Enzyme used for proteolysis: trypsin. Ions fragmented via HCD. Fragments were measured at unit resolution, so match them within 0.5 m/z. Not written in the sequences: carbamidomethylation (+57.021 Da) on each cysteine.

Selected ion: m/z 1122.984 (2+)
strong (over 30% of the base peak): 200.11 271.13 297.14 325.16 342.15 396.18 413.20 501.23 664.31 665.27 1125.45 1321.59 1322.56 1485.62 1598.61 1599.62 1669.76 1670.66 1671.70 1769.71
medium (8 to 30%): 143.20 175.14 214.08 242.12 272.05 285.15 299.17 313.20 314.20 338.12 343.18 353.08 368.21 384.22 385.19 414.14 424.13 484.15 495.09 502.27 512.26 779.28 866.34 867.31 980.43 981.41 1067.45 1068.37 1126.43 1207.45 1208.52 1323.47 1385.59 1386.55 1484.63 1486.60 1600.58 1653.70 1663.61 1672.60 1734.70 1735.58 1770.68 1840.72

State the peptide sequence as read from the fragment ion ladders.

The precursor is at m/z 1122.984, its charge is 2+, and its neutral mass is 2243.953 Da.

y ions, from the C-terminus, starting at water plus a proton (19.018):
y1 175.14: +156.12 = R
y2 338.12: +162.98 = Y
y3 501.23: +163.11 = Y
y4 664.31: +163.08 = Y
y5 779.28: +114.97 = D
y6 866.34: +87.06 = S
y7 980.43: +114.09 = N
y8 1067.45: +87.02 = S
y(n) 1385.59: +318.14 = a gap, left open
Beyond the last y ion, up to the whole peptide (MH+): 859.37 = a gap, left open

b ladder from the N-terminus, baseline proton = 1.007:
b2 143.20: +142.19 = a mass that would fit A + A
b3 271.13: +127.93 = K/Q
b4 342.15: +71.02 = A
b5 413.20: +71.05 = A
b6 512.26: +99.06 = V

Across the two ladders, b 512.26 to the complement of y 1385.59: 348.12 = a gap, left open

From these steps alone: <142.19>(K/Q)AAV<348.12><318.14>SNSDYYYR.

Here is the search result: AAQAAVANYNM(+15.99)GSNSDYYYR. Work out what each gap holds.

Gap 142.19 -> AA (142.074)
Gap 348.12 -> ANY (348.143)
Gap 318.14 -> NM(+15.99)G (318.100)
Calculated mass 2243.954 Da; observed 2243.953 Da.

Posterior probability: 99%
Assignments:
- b2, 143.20
- y1, 175.14
- b3, 271.13
- b4-NH3, 325.16
- y2, 338.12
- b4, 342.15
- a5, 385.19
- b5-NH3, 396.18
- b5, 413.20
- b5+i, 414.14
- y3-NH3 or a6, 484.15
- b6-NH3, 495.09
- y3, 501.23
- y3+i, 502.27
- b6, 512.26
- y4, 664.31
- y4+i, 665.27
- y5, 779.28
- y6, 866.34
- y7, 980.43
- y7+i, 981.41
- y8, 1067.45
- y11, 1385.59